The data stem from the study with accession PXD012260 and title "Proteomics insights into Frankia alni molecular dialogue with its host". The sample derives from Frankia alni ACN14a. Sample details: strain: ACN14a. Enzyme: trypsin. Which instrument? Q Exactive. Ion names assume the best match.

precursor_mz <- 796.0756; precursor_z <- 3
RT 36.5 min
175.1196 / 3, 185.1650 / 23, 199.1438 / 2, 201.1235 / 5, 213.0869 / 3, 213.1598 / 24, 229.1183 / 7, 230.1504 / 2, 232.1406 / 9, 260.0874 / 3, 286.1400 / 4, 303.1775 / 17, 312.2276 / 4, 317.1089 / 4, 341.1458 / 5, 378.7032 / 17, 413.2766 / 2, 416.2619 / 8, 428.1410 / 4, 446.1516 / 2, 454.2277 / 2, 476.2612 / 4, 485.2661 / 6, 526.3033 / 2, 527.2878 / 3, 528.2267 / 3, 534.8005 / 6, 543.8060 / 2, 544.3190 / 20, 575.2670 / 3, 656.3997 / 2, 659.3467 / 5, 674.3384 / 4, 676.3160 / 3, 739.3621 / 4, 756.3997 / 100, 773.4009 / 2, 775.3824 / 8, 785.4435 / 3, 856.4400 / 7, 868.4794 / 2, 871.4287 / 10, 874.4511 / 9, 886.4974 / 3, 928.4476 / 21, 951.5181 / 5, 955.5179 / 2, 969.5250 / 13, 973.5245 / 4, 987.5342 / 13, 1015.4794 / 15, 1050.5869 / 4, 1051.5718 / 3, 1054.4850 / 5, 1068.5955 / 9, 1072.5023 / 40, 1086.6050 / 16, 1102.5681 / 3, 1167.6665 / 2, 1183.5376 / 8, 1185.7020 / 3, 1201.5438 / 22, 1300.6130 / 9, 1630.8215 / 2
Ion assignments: 175.1196 (y1); 232.1406 (y2); 303.1775 (y3); 416.2619 (y4); 544.3190 (y5); 659.3467 (y6); 756.3997 (y7); 378.7032 (y7^2+); 871.4287 (y8); 928.4476 (y9); 1015.4794 (y10); 1072.5023 (y11); 1201.5438 (y12); 1300.6130 (y13); 213.1598 (b2); 312.2276 (b3); 413.2766 (b4); 656.3997 (b6); 785.4435 (b7); 987.5342 (b9); 1086.6050 (b10); 543.8060 (b10^2+); 1630.8215 (b16); 1054.4850 (y11-H2O); 1183.5376 (y12-H2O); 868.4794 (b8-H2O); 969.5250 (b9-H2O); 485.2661 (b9-H2O^2+); 1068.5955 (b10-H2O); 534.8005 (b10-H2O^2+); 1167.6665 (b11-H2O); 185.1650 (a2); 199.1438 (internal VV); 201.1235 (internal VT); 213.0869 (internal DP); 229.1183 (internal VE); 230.1504 (internal TK); 260.0874 (internal SGD); 286.1400 (internal VEG); 317.1089 (internal GSGD); 341.1458 (internal PDQ); 454.2277 (internal PDQI)
Interpretation: IVVTKDETTVVEGSGDPDQIAGR - almost certain, 99%
Mods: none | Molecular formula: C100H168N28O39 | Theoretical neutral mass: 2385.2023 Da | Cleavages seen: 19 of 22 | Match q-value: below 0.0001 | Observed mass: 2385.205 Da